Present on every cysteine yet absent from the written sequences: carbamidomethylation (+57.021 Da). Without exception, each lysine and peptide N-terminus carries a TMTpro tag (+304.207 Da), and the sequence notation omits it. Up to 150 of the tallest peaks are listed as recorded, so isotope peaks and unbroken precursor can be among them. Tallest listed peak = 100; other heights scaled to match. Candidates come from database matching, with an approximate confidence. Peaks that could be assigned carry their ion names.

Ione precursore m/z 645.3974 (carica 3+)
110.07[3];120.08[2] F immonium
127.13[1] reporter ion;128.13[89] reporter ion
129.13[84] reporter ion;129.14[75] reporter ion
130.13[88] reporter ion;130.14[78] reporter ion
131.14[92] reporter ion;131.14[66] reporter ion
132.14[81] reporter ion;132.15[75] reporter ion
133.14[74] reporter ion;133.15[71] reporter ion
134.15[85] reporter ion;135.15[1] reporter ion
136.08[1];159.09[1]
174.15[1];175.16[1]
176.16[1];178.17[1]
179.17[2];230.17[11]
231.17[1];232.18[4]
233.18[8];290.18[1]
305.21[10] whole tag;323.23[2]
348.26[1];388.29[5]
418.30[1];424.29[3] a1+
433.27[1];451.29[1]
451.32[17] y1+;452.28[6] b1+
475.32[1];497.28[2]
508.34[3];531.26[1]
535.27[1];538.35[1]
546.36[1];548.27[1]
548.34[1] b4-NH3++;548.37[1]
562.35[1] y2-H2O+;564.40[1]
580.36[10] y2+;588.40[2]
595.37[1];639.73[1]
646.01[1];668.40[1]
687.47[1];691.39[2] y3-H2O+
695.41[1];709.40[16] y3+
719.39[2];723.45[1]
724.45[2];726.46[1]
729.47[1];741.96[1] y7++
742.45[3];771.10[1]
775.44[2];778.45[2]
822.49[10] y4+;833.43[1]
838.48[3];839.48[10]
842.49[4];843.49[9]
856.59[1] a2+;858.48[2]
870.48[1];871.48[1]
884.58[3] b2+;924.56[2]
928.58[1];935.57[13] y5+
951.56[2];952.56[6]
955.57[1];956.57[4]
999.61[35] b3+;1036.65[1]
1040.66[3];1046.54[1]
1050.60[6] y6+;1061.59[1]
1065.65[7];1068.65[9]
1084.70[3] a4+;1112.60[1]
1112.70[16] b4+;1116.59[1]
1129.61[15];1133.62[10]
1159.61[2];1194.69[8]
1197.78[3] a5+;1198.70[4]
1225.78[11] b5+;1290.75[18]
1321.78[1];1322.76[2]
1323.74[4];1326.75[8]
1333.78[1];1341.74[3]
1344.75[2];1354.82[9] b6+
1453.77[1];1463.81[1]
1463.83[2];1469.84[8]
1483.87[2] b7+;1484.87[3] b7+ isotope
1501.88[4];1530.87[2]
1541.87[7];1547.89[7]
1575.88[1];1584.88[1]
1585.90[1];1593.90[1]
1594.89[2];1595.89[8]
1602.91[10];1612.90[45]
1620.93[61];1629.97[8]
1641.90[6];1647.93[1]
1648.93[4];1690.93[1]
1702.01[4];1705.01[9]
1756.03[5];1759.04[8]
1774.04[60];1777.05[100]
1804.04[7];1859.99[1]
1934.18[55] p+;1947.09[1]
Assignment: FKDLIEEK (very strong)
Mods: only the fixed ones
Theoretical neutral mass: 1933.1706 Da
Precursor error: -0.1 ppm
Organism: Rattus norvegicus

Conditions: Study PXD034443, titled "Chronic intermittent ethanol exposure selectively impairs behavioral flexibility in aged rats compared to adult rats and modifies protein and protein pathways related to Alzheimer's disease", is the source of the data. The biological material was derived from Rattus norvegicus. Sample details: material: hippocampus; time: aged (70 weeks old at start); tmt mix: ethanol gavage and water gavage rats; fraction: 10. Enzyme: trypsin. MS used: Q Exactive HF.